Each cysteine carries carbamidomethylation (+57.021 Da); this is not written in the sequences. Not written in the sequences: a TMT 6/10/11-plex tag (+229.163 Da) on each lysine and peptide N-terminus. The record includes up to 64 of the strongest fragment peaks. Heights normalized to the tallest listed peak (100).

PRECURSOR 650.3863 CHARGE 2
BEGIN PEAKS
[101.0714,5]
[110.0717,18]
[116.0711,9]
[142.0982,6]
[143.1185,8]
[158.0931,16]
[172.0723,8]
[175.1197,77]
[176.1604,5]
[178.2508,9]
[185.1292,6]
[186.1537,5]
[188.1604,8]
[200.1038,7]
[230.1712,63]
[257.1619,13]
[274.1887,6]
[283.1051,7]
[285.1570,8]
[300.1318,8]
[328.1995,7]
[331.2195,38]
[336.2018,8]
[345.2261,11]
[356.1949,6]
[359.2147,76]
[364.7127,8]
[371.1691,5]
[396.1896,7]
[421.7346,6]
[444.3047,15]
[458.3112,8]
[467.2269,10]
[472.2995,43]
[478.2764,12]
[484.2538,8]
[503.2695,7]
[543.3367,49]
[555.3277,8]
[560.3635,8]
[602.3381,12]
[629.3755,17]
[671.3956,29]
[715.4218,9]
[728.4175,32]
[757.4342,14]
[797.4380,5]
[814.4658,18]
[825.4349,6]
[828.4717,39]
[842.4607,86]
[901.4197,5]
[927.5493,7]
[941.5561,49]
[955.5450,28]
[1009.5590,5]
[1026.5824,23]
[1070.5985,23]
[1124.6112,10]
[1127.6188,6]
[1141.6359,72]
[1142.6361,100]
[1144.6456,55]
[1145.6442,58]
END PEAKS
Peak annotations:
| m/z | ion |
|---|---|
| 175.1197 | y_1 +R |
| 274.1887 | y_2 +V |
| 345.2261 | y_3 +A |
| 458.3112 | y_4 +L |
| 629.3755 | y_6 +GN |
| 757.4342 | y_7 +Q |
| 828.4717 | y_8 +A |
| 941.5561 | y_9 +I |
| 359.2147 | b_1 +E |
| 472.2995 | b_2 +I |
| 543.3367 | b_3 +A |
| 671.3956 | b_4 +Q |
| 728.4175 | b_5 +G |
| 842.4607 | b_6 +N |
| 955.5450 | b_7 +L |
| 1026.5824 | b_8 +A |
| 158.0931 | y_1-17 |
| 257.1619 | y_2-17 |
| 328.1995 | y_3-17 |
| 555.3277 | y_5-17 |
| 825.4349 | b_6-17 |
| 1009.5590 | b_8-17 |
| 331.2195 | a_1 |
| 444.3047 | a_2 |
| 814.4658 | a_6 |
| 927.5493 | a_7 |
| 172.0723 | int. GN |
| 185.1292 | int. IA |
| 200.1038 | int. AQ |
| 285.1570 | int. GNL |
| 300.1318 | int. QGN |
| 356.1949 | int. GNLA |
| 371.1691 | int. AQGN |
| 101.0714 | immonium Q |
| 230.1712 | intact tag |
Sequence: EIAQGNLAVR
Match confidence: 99%
Alternative assignments: none found
Calculated monoisotopic mass: 1298.7509 Da | Share of listed intensity explained: 62% | Cleavages seen: 9 of 9 | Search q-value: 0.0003 | Protein match: Methyl-accepting chemotaxis sensory transducer (Dhaf_1373, B8G2B1) | Residues: 228-237 | Organism: Desulfitobacterium hafniense | Observed mass: 1298.758 Da | Stretches of unproven order: none

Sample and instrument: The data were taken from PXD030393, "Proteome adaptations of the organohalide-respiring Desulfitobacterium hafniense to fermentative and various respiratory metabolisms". Sample source (organism): Desulfitobacterium hafniense DCB-2. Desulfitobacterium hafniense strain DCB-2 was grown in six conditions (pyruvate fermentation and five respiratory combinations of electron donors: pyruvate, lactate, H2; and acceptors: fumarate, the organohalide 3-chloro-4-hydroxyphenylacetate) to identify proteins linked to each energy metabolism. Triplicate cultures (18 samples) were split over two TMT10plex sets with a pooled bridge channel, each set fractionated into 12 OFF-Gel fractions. Proteins were cut into peptides with trypsin. These are HCD spectra acquired on Orbitrap Fusion Lumos.